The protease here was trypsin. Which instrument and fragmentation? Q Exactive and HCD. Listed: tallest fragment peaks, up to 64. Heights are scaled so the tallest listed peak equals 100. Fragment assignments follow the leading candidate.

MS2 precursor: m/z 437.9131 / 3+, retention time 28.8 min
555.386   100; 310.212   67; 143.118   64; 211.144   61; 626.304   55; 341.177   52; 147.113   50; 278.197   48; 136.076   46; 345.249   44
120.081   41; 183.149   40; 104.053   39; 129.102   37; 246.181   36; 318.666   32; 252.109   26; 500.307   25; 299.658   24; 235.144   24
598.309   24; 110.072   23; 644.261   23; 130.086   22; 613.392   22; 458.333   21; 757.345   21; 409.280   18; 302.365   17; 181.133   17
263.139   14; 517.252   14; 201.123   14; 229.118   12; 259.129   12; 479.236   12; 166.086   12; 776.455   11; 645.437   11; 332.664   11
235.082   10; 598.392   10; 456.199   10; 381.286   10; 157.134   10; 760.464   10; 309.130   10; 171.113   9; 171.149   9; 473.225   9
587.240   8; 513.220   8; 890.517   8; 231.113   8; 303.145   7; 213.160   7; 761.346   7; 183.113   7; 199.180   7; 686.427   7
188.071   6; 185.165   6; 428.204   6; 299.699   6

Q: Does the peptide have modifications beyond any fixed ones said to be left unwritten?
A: The answer is no.

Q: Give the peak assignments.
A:
147.11: y1
246.18: y2
345.25: y3
458.33: y4
555.39: y5
278.20: y5++
686.43: y6
890.52: y8
171.11: b2
479.24: b5
626.30: b6
757.35: b7
129.10: y1-H2O
130.09: y1-NH3
143.12: a2
598.31: a6
183.15: internal PI-CO
185.17: internal IV-CO
211.14: internal PI
213.16: internal IV
252.11: internal NH
309.13: internal NHG
310.21: internal PIV
409.28: internal PIVV
456.20: internal NHGF
104.05: imm M
110.07: imm H
120.08: imm F

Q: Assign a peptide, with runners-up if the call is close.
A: GINHGFMPIVVK (confident)

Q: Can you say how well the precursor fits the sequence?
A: Theoretical m/z = 437.9129, thus error = +0.4 ppm.

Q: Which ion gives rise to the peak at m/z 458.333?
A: For m/z 458.333, the assignment is y4: the last 4 residues (IVVK), charge 1+.

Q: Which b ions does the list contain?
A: b2, b5, b6 and b7.